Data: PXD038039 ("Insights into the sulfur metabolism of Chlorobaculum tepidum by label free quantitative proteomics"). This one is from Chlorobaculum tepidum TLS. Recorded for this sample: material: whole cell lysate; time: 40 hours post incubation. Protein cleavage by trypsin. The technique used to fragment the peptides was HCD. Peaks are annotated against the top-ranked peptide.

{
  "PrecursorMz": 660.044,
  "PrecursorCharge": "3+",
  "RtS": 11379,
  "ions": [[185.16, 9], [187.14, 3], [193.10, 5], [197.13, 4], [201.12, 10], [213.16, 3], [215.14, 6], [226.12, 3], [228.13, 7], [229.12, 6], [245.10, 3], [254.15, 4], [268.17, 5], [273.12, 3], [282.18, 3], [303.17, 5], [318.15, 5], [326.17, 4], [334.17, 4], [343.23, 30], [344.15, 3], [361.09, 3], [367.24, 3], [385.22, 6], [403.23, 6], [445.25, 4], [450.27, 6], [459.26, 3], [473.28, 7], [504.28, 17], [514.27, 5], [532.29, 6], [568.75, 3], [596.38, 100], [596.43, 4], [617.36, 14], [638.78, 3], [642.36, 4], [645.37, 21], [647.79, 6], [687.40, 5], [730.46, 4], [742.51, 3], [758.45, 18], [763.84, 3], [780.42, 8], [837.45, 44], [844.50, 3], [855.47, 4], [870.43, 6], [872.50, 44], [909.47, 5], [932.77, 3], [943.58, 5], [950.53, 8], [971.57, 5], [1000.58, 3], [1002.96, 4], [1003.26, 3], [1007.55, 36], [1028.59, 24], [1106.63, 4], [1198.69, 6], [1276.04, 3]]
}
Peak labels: y3 at 403.23, y4 at 504.28, y5 at 617.36, y6 at 780.42, y7 at 837.45, y8 at 950.53, y9 at 1007.55, y10 at 1106.63, b3 at 385.22, b4 at 532.29, b5 at 645.37, b6 at 758.45, b7 at 872.50, b8 at 971.57, b9 at 1028.59, b11 at 1198.69, y2-NH3 at 273.12, b7-NH3 at 855.47, a6 at 730.46, a7 at 844.50, a8 at 943.58, int LT-CO at 187.14, int LT-H2O at 197.13, int LD-CO at 201.12, int LT at 215.14, int LN at 228.13, int LD at 229.12, int LGY at 334.17
Rank 1: RLDFLLNVGLGYLTLDR
Confidence: 0.99
Protein match: UvrABC system protein A (uvrA1, Q8KBU3)
Position in protein: 471-487
Species: Chlorobaculum tepidum